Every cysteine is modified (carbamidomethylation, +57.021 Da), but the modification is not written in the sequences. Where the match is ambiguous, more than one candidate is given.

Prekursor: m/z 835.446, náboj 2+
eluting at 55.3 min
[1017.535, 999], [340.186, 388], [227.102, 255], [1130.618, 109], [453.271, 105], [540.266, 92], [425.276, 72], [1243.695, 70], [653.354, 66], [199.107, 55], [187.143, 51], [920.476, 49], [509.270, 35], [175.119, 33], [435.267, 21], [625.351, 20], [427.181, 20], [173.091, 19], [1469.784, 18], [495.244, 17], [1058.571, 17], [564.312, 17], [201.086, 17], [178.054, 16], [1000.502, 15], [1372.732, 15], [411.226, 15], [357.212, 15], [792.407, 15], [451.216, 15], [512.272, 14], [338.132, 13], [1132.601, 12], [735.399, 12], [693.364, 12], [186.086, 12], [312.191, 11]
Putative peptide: AEPELLPGAVEEFLR, probability 99%
PTMs: none | Matched intensity: 90% | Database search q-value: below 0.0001 | From protein: Cytochrome P450 (RAM_11270, A0A9R0NU84) | Location: 269-283 | Protein's organism: Amycolatopsis mediterranei | Measured neutral mass: 1668.877 Da
Peaks accounted for: y1 at 175.119; y3 at 435.267; y4 at 564.312; y5 at 693.364; y8 at 920.476; y9 at 1017.535; y9^2 at 509.270; y10 at 1130.618; y11 at 1243.695; y12 at 1372.732; y13 at 1469.784; y13^2 at 735.399; b2 at 201.086; b4 at 427.181; b5 at 540.266; b6 at 653.354; y9-17 at 1000.502; a2 at 173.091; a5 at 512.272; a6 at 625.351; internal-EP-28 at 199.107; internal-EP at 227.102; internal-PEL at 340.186; internal-PELL at 453.271

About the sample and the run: Species: Amycolatopsis mediterranei S699. The digestion used trypsin. The mass spectrometer used for acquisition was Q Exactive.